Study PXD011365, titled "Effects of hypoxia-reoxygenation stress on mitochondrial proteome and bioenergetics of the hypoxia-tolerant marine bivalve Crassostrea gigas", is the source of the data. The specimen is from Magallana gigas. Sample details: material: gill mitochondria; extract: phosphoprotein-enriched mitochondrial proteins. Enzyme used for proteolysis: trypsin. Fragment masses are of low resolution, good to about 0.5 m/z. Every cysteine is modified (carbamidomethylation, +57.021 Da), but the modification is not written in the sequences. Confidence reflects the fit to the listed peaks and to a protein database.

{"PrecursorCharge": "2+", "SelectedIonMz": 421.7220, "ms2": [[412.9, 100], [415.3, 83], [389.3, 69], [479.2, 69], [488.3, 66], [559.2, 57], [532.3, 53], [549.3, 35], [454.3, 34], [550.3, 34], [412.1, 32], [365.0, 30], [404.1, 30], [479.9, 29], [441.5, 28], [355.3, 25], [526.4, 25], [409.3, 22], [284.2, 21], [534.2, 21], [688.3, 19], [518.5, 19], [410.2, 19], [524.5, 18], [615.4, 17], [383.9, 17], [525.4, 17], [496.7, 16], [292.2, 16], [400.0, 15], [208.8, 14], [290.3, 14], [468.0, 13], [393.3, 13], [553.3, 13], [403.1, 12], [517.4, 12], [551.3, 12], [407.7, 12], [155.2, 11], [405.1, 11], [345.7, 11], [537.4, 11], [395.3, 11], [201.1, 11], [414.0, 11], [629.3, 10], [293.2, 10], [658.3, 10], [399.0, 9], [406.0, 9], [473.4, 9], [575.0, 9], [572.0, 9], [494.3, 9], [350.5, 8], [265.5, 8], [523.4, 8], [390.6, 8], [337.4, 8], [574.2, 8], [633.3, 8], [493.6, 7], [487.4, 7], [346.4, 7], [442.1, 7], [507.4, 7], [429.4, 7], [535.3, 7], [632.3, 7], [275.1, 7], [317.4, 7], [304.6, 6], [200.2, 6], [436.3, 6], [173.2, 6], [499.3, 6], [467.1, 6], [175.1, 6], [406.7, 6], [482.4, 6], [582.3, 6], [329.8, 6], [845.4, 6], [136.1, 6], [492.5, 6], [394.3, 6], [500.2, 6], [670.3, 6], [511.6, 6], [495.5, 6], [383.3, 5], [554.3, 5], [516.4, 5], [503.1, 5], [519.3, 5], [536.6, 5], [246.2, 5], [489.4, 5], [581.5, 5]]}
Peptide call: GPEAVVDR
P(correct): 0.99
Monoisotopic mass: 841.4294 Da
Precursor error: +0.1 ppm
Precursor neutral mass: 841.429 Da
Interpreted peaks: 155.2 [b2], 175.1 [y1], 284.2 [b3], 290.3 [y2], 355.3 [b4], 389.3 [y3], 393.3 [y7(2+)], 412.9 [precursor-H2O(2+)], 436.3 [b5-H2O], 454.3 [b5], 488.3 [y4], 489.4 [y4 isotope], 553.3 [b6], 554.3 [b6 isotope], 559.2 [y5], 670.3 [y6-H2O], 688.3 [y6]